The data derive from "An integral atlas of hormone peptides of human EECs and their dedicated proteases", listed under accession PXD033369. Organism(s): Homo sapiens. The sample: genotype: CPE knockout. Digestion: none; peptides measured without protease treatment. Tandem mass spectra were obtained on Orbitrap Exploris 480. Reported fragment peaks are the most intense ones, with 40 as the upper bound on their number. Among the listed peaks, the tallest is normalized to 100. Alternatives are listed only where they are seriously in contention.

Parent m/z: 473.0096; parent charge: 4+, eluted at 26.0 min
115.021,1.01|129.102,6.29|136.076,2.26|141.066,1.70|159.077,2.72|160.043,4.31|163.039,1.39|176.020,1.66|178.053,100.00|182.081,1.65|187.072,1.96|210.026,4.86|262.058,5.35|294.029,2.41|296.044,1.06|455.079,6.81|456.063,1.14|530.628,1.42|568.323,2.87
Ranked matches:
  GELAKHAVSEGTKAVTKY [toss-up, 60%]
Peak assignments:
  136.076 Imm-Y
  159.077 a2
  182.081 y1
  187.072 b2
  530.628 y15^3
  568.323 y16^3